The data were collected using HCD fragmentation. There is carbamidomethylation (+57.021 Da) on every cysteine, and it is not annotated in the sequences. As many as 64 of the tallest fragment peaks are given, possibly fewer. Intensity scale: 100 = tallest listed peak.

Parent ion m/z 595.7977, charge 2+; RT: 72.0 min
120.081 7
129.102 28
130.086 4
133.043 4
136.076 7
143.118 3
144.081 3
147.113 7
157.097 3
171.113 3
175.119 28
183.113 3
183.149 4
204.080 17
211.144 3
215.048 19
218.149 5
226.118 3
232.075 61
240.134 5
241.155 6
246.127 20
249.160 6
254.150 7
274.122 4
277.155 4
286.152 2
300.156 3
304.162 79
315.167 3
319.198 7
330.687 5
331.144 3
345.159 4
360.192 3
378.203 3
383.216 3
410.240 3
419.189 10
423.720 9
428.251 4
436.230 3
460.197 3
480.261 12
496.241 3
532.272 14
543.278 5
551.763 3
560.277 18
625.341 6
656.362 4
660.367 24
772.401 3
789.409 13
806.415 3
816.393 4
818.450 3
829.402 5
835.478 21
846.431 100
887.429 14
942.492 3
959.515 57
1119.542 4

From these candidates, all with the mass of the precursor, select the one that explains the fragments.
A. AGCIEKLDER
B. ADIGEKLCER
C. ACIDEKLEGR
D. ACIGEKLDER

Option D, ACIGEKLDER. Series b and y, matched ions: 11 for A, 6 for B, 9 for C and 17 for D.

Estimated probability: 99%
Peaks accounted for: 175.119 is y1, 304.162 is y2, 419.189 is y3, 532.272 is y4, 660.367 is y5, 330.687 is y5(2+), 789.409 is y6, 846.431 is y7, 423.720 is y7(2+), 959.515 is y8, 480.261 is y8(2+), 1119.542 is y9, 560.277 is y9(2+), 232.075 is b2, 345.159 is b3, 772.401 is b7, 887.429 is b8, 286.152 is y2-H2O, 829.402 is y7-NH3, 942.492 is y8-NH3, 551.763 is y9-NH3(2+), 204.080 is a2, 143.118 is int(IG-CO), 171.113 is int(IG), 246.127 is int(CI-CO), 274.122 is int(CI), 300.156 is int(IGE), 315.167 is int(GEK), 331.144 is int(CIG), 428.251 is int(IGEK), 133.043 is imm C(cam)